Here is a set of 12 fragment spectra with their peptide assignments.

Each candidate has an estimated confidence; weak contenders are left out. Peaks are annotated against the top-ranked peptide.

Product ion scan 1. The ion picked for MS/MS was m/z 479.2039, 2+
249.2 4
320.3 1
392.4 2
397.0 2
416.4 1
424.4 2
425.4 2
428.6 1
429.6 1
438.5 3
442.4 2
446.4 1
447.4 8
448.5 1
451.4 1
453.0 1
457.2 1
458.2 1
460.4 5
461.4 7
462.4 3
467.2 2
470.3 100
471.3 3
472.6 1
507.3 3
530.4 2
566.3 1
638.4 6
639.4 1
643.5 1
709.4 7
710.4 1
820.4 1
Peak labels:
  470.3 p-H2O 2+
  709.4 y7
  638.4 y6
  249.2 b2
  507.3 y5
  392.4 y4
  710.4 y7 iso1
  639.4 y6 iso1
Shortlist:
  M[Oxidation]TAMDSASK | confident, 99%
Modifications: oxidation on M1; Formula: C36H64N10O16S2; Matched intensity: 69%; Observed mass: 956.393 Da; Stretches of unproven order: M1-T2, S6-K9

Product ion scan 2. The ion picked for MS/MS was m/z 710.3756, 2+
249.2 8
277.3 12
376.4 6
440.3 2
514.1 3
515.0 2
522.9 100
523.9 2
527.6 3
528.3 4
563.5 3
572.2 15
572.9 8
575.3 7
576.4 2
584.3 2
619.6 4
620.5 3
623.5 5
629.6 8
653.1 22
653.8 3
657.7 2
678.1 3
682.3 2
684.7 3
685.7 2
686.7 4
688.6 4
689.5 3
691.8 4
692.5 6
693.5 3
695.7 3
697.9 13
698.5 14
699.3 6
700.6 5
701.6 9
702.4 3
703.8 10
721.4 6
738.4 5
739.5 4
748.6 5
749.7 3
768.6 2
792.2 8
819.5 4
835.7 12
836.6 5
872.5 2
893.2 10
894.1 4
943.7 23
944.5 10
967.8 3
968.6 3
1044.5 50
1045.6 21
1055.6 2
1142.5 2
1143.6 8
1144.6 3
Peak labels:
  522.9 y10 2+
  1044.5 y10
  1045.6 y10 iso1
  572.2 y11 2+
  277.3 b2
  701.6 p-H2O 2+
  249.2 a2
  376.4 b3
  819.5 y8
  1142.5 b11-H2O
  584.3 b5-NH3
Shortlist:
  YLVPQAETNSGIK | probable, 90%
Modifications: none; Formula: C63H102N16O21; Matched intensity: 44%; Observed mass: 1418.737 Da; Stretches of unproven order: Y1-L2, P4-Q5, A6-K13

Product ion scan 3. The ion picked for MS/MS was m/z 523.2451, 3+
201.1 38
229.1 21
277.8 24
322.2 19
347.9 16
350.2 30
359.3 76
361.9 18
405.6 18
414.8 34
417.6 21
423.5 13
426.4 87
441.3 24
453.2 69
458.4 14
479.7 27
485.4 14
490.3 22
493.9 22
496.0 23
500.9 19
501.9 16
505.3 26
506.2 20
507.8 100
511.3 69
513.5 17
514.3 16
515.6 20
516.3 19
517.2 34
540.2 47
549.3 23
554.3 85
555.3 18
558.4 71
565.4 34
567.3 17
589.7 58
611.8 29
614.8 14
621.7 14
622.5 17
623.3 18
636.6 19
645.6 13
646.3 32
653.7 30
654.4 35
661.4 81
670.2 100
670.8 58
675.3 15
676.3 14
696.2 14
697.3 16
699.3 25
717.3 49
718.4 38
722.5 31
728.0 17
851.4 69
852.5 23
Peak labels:
  670.2 y11 2+
  507.8 b9 2+
  426.4 b8 2+
  554.3 y4
  359.3 y5 2+
  558.4 b10 2+
  453.2 y3
  851.4 b8
  717.3 y5
  201.1 a2
  517.2 p-H2O 3+
  722.5 b7
  699.3 y5-H2O
  277.8 y4 2+
  549.3 b10-H2O 2+
  852.5 b8 iso1
  229.1 b2
  322.2 y2
  361.9 b7 2+
  555.3 y4 iso1
  697.3 b12 2+
  614.8 b11-H2O 2+
Shortlist:
  DIVHSGLEYTMM[Oxidation]R | probable, 85%
  DIVHSGLEYTM[Oxidation]MR | unlikely, 15%
The doubt is over which residue is modified.
Modifications: oxidation on M12; Formula: C66H106N18O22S2; Matched intensity: 48%; Observed mass: 1566.713 Da; Stretches of unproven order: D1-I2, V3-L7

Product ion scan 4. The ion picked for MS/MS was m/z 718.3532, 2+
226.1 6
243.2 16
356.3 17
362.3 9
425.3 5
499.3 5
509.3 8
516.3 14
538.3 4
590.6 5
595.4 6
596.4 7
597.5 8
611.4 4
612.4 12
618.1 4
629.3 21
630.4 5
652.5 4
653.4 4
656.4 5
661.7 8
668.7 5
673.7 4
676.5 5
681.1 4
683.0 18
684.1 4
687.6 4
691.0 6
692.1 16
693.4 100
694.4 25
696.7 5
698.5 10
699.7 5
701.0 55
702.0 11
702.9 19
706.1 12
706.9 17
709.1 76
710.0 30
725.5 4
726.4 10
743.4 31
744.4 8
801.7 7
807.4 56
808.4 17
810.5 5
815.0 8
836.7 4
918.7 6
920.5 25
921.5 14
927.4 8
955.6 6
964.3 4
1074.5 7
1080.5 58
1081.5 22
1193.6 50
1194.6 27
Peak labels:
  693.4 y6
  709.1 p-H2O 2+
  1080.5 y9
  807.4 y7
  1193.6 y10
  743.4 b6
  1194.6 y10 iso1
  694.4 y6 iso1
  920.5 y8
  1081.5 y9 iso1
  629.3 b5
  808.4 y7 iso1
  356.3 b3
  243.2 b2
  516.3 b4
  921.5 y8 iso1
  612.4 b5-NH3
  726.4 b6-NH3
  362.3 y3
  744.4 b6 iso1
  927.4 b8
  597.5 y10 2+
  509.3 y4
  596.4 y5
  1074.5 b9
  226.1 b2-NH3
  499.3 b4-NH3
  630.4 b5 iso1
  725.5 b6-H2O
  611.4 b5-H2O
Shortlist:
  NQLC[Carbamidomethyl]LNPSFNTK | confident, 99%
Modifications: carbamidomethylation on C4; Formula: C61H98N18O20S; Matched intensity: 68%; Observed mass: 1434.692 Da; Stretches of unproven order: N1-Q2, N10-K12

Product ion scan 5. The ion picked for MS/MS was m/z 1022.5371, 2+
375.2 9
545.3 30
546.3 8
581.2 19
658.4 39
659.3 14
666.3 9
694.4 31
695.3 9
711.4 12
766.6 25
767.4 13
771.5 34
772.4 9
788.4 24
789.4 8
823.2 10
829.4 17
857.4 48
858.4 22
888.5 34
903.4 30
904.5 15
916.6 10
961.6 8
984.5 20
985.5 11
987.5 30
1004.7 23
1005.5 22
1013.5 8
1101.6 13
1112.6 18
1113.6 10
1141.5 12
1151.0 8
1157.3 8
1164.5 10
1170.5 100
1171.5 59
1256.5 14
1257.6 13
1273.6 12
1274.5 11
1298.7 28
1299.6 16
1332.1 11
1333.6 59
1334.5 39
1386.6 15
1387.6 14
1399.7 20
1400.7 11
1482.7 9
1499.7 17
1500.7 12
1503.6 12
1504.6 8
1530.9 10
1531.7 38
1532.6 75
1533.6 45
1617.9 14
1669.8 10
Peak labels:
  658.4 y6
  771.5 y7
  545.3 y5
  1298.7 y11
  1399.7 y12
  984.5 y9
  1112.6 y10
  1499.7 b13
  1299.6 y11 iso1
  1386.6 b12
  1387.6 b12 iso1
  659.3 y6 iso1
  1617.9 y14
  1256.5 b11-NH3
  1257.6 b11-NH3 iso1
  1273.6 b11
  1500.7 b13 iso1
  1400.7 y12 iso1
  985.5 y9 iso1
  1274.5 b11 iso1
  1530.9 y13
  1669.8 b15
  1113.6 y10 iso1
  772.4 y7 iso1
  375.2 y3
  1482.7 b13-NH3
  546.3 y5 iso1
  1013.5 p-H2O 2+
Shortlist:
  IQNASMTWQNVILGLNNK | confident, 99%
Modifications: none; Formula: C89H146N26O27S; Matched intensity: 32%; Observed mass: 2043.060 Da; Stretches of unproven order: I1-A4, N10-V11, G14-L15, N16-K18

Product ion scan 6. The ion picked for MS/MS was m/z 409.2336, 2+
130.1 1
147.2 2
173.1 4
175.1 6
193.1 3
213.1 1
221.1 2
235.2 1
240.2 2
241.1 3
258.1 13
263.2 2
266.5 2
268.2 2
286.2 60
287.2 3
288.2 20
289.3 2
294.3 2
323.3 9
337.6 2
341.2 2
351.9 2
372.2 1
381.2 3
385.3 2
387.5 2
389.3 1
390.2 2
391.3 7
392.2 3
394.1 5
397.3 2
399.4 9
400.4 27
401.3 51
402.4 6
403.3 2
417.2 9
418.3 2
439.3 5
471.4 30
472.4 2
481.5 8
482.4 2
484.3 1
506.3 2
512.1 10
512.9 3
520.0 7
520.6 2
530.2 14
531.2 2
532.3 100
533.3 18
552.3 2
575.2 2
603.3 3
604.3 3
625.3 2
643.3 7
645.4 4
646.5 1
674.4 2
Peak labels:
  532.3 y4
  286.2 b3
  401.3 y3
  400.4 p-H2O 2+
  288.2 y2
  533.3 y4 iso1
  530.2 b5
  258.1 a3
  323.3 y5 2+
  417.2 b4
  643.3 b6
  402.4 y3 iso1
  175.1 y1
  645.4 y5
  173.1 b2
  625.3 b6-H2O
  268.2 b3-H2O
  418.3 b4 iso1
  531.2 b5 iso1
  646.5 y5 iso1
Shortlist:
  DGLMIIR | confident, 99%
Modifications: none; Formula: C35H64N10O10S; Matched intensity: 70%; Observed mass: 816.453 Da; Stretches of unproven order: D1-G2

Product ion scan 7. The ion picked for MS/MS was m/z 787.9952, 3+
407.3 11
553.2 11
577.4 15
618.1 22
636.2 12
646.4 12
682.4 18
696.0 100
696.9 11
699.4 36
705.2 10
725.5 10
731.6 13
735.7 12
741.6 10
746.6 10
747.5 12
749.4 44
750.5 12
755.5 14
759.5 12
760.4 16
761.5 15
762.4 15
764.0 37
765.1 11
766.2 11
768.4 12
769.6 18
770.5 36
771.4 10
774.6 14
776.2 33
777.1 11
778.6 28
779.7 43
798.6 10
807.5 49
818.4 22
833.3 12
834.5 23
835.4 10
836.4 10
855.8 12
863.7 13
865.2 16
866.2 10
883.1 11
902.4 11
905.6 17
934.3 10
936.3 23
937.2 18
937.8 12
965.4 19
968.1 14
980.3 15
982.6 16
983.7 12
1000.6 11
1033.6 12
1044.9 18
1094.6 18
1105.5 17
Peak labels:
  807.5 y14 2+
  749.4 b6
  764.0 y13 2+
  699.4 y12 2+
  818.4 y7
  965.4 b8
  1044.9 b18 2+
  1094.6 b19 2+
  1105.5 y10
  980.3 b17 2+
  750.5 b6 iso1
  646.4 y5
  636.2 b5
  553.2 y10 2+
Shortlist:
  ISC[Carbamidomethyl]QFLSEYEGDDGDENEVR | confident, 99%
Modifications: carbamidomethylation on C3; Formula: C97H144N26O41S; Matched intensity: 28%; Observed mass: 2360.964 Da; Stretches of unproven order: I1-F5, Y9-E10, G11-D13, G14-D15, E16-N17

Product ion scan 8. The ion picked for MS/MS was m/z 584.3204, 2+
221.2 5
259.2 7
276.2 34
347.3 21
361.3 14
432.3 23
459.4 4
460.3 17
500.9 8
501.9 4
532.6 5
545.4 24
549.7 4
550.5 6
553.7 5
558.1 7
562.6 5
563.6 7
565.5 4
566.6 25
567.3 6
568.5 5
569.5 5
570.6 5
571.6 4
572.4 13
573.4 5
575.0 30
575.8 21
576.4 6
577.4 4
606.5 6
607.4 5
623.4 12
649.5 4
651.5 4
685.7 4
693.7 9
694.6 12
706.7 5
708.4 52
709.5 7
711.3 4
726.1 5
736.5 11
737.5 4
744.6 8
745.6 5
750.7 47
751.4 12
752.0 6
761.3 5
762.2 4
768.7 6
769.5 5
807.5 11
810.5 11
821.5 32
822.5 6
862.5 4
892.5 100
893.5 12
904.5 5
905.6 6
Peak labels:
  892.5 y7
  708.4 y5
  276.2 b2
  821.5 y6
  545.4 y4
  432.3 y3
  347.3 b3
  460.3 b4
  361.3 y2
  623.4 b5
  893.5 y7 iso1
  736.5 b6
  807.5 b7
  259.2 b2-NH3
  709.5 y5 iso1
  822.5 y6 iso1
  737.5 b6 iso1
Shortlist:
  FQALYIAWR | confident, 99%
Modifications: none; Formula: C58H82N14O12; Matched intensity: 51%; Observed mass: 1166.626 Da; Stretches of unproven order: F1-Q2, W8-R9

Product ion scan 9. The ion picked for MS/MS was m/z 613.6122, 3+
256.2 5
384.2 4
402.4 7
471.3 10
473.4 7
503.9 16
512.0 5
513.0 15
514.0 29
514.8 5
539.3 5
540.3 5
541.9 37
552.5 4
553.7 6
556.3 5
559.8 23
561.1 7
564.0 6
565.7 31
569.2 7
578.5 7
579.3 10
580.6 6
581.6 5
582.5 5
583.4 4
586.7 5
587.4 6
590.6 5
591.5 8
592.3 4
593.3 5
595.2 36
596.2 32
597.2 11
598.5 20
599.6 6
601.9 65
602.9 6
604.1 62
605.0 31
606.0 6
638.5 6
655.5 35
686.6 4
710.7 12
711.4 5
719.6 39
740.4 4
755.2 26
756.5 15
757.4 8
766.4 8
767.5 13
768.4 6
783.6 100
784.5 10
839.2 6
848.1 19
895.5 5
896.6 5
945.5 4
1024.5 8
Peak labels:
  783.6 y14 2+ or b15 2+
  719.6 y12 2+
  541.9 y9 2+
  655.5 y11 2+
  565.7 y15 3+
  755.2 y13 2+
  598.5 y10 2+
  848.1 y15 2+
  503.9 y13 3+
  473.4 y8 2+
  945.5 y8
  384.2 b5-H2O
Shortlist:
  GSEGAQNIHPDSEENVR | confident, 99%
Modifications: none; Formula: C73H115N25O31; Matched intensity: 37%; Observed mass: 1837.815 Da; Stretches of unproven order: G1-S2, E3-G4, P10-R17

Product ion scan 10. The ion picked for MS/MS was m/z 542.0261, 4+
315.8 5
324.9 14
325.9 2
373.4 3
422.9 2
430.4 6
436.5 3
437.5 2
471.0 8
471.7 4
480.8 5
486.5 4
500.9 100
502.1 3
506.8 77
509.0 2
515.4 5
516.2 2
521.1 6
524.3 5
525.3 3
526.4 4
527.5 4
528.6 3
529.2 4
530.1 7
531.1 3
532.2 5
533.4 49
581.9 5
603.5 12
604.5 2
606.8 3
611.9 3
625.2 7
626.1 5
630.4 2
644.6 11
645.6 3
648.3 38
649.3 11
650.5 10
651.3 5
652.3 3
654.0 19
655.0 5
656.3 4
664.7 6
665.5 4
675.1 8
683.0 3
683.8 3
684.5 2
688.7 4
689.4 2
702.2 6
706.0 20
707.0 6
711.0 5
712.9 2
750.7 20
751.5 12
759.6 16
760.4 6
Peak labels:
  506.8 y13 3+
  533.4 b5
  648.3 b6
  654.0 y11 2+
  759.6 y13 2+
  324.9 b6 2+
  603.5 y10 2+
  649.3 b6 iso1
Shortlist:
  TDKSTDPNTFNVVEWVGKK | confident, 99%
Modifications: none; Formula: C96H149N25O32; Matched intensity: 38%; Observed mass: 2164.075 Da; Stretches of unproven order: T1-T5, P7-N8, F10-K19

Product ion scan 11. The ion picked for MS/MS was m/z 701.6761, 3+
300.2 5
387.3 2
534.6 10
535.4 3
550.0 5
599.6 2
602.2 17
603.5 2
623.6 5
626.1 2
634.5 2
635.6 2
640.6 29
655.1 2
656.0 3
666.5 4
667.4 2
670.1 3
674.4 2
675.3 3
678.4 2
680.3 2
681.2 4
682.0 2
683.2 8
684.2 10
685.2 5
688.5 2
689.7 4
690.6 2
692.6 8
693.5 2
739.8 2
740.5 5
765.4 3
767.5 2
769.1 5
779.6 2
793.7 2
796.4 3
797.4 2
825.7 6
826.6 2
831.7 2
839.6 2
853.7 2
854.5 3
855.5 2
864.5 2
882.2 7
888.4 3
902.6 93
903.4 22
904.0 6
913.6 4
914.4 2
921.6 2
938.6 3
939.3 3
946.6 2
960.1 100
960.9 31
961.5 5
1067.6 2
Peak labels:
  960.1 y16 2+
  902.6 y15 2+
  640.6 y16 3+
  602.2 y15 3+
  300.2 b3
  796.4 y13 2+
  765.4 y6
  864.5 y7
Shortlist:
  ALDPDLDEIEKVMETQEK | confident, 99%
Modifications: none; Formula: C89H147N21O35S; Matched intensity: 52%; Observed mass: 2102.006 Da; Stretches of unproven order: A1-L2, P4-D5, L6-K11, M13-K18

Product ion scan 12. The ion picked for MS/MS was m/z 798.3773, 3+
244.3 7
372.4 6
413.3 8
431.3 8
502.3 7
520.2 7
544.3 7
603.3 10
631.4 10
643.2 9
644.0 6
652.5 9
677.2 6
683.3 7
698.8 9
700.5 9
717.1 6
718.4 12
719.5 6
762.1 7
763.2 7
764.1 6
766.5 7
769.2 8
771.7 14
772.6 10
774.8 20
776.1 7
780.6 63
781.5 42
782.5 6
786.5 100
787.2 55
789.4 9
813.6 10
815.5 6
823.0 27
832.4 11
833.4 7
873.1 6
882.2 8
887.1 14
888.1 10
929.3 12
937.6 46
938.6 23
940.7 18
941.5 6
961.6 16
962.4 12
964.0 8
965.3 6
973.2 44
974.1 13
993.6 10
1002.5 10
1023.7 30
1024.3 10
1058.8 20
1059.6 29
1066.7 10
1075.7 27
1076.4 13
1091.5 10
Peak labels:
  937.6 y17 2+
  973.2 y18 2+
  1023.7 y19 2+
  823.0 y15 2+
  1075.7 b20 2+
  774.8 y14 2+
  961.6 y9
  887.1 y16 2+
  718.4 y7
  962.4 y9 iso1
  832.4 y8
  631.4 y6
  603.3 b6-H2O
  1066.7 b20-H2O 2+
  1002.5 b19-H2O 2+
  652.5 b12 2+
  964.0 y18-H2O 2+
  431.3 b4-H2O
  882.2 b16 2+
  520.2 b5
  833.4 y8 iso1
  502.3 b5-H2O
  544.3 y5
  244.3 y2
  719.5 y7 iso1
  815.5 y8-NH3
  873.1 b16-H2O 2+
Shortlist:
  EFATATKPQNNTEENSSTAQPK | confident, 99%
Modifications: none; Formula: C99H157N29O40; Matched intensity: 39%; Observed mass: 2392.110 Da; Stretches of unproven order: E1-A3, Q9-T12, T18-Q20, P21-K22

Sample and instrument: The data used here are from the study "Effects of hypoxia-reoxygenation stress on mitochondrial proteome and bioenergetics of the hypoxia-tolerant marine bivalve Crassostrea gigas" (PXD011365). Organism: Magallana gigas. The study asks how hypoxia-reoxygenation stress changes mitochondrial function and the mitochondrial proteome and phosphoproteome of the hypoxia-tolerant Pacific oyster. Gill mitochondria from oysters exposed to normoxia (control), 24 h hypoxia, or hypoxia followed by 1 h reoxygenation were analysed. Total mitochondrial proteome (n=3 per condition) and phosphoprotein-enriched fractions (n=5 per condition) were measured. Protease for the digest: trypsin. Fragment m/z values are accurate only to about 0.5.